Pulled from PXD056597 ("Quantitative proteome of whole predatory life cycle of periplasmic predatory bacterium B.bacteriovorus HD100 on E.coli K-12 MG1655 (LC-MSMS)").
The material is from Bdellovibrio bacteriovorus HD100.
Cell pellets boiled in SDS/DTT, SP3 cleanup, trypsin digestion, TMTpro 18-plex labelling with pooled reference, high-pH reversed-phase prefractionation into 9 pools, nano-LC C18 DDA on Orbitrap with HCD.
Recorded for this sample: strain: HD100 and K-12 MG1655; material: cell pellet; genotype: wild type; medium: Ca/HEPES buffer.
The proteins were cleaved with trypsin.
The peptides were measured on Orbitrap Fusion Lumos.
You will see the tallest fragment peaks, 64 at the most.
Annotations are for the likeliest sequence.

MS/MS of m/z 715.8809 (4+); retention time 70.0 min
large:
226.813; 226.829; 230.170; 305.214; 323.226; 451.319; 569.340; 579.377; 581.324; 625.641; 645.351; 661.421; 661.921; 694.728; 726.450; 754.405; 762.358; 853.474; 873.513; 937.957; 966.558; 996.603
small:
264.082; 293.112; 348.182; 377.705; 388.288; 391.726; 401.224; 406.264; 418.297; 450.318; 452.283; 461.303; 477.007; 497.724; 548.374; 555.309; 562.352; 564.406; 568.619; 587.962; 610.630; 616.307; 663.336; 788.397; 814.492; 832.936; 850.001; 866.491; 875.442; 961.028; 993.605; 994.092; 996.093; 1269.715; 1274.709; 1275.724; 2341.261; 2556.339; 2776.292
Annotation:
cleaved tag 305.214
y1 451.319
b2 555.309
y2-NH3 562.352
b12^3 568.619
y2 579.377
b14^3 625.641
b15^3 663.336
y3 726.450
b4 754.405
b11^2 788.397
b5 853.474
y4 873.513
b14^2 937.957
b6 966.558
Sequences that fit:
- [TMTpro]-YSAQVLHGDYHQGNLFFQK[TMTpro] [near certain, 99%]
Mods: a TMTpro tag on the N-terminus and a TMTpro tag on K19 | Formula: C120[13C]14H196N30[15N]4O35 | Theoretical neutral mass: 2859.4953 Da | Bonds covered: 11 of 18 | From protein: Homoserine kinase (thrB, Q6MLG6) | Residues: 209-227 | Taxon: Bdellovibrio bacteriovorus | Neutral mass: 2859.494 Da | Stretches of unproven order: Y1-S2, A3-Q4, H7-H11, G13-N14